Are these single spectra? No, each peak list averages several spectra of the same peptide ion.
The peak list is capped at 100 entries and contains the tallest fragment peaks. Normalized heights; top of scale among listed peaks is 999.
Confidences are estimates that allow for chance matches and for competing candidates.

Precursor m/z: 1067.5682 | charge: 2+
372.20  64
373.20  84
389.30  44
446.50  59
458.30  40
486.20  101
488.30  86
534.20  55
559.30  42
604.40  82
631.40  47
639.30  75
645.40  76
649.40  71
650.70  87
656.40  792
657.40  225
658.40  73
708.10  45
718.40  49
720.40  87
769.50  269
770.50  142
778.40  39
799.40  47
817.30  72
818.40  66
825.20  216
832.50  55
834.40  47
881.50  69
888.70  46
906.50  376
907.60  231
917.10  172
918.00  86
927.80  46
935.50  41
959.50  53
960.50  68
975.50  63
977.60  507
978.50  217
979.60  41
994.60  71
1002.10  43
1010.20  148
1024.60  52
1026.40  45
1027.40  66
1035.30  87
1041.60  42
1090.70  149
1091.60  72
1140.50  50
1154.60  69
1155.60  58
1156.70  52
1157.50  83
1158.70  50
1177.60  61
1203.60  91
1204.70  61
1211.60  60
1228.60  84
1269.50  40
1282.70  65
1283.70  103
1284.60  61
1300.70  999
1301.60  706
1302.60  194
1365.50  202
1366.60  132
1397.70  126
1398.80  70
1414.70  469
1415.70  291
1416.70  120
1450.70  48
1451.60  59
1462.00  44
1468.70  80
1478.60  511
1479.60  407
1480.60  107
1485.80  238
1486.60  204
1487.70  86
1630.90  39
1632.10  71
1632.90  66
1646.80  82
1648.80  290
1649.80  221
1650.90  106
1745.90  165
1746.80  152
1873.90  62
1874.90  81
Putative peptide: DADAIYANPLLAHLPAVQNK
Reliability: confident, 99%
Modified residues: none
Formula: C96H152N26O29
Monoisotopic mass: 2133.1219 Da
Order not fixed by the main ion series: A2-D3, N19-K20
Peak identities: 389.30: y3, 488.30: y4, 559.30: y5, 656.40: y6, 769.50: y7, 906.50: y8, 977.60: y9, 1090.70: y10, 1203.60: y11, 1300.70: y12, 1414.70: y13, 708.10: y13++, 1485.80: y14, 1648.80: y15, 825.20: y15++, 881.50: y16++, 917.10: y17++, 1010.20: y19++, 373.20: b4, 486.20: b5, 649.40: b6, 720.40: b7, 834.40: b8, 1157.50: b11, 1228.60: b12, 1365.50: b13, 1478.60: b14, 1646.80: b16, 1745.90: b17, 1873.90: b18, 372.20: y3-NH3, 639.30: y6-NH3, 959.50: y9-H2O, 960.50: y9-NH3, 1282.70: y12-H2O, 1283.70: y12-NH3, 1397.70: y13-NH3, 1468.70: y14-NH3, 1630.90: y15-H2O, 631.40: b6-H2O, 817.30: b8-NH3, 1026.40: b10-H2O, 1027.40: b10-NH3, 1140.50: b11-NH3, 1211.60: b12-NH3, 458.30: a5, 1450.70: a14, 657.40: y6 isotope, 770.50: y7 isotope, 907.60: y8 isotope, 978.50: y9 isotope, 1091.60: y10 isotope, 1158.70: b11 isotope, 1204.70: y11 isotope, 1284.60: y12-NH3 isotope, 1301.60: y12 isotope, 1366.60: b13 isotope, 1398.80: y13-NH3 isotope, 1415.70: y13 isotope, 1479.60: b14 isotope, 1649.80: y15 isotope, 1746.80: b17 isotope, 1874.90: b18 isotope

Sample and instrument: Organism(s): Escherichia coli. Which fragmentation method? CID. Fragment m/z values are accurate only to about 0.5.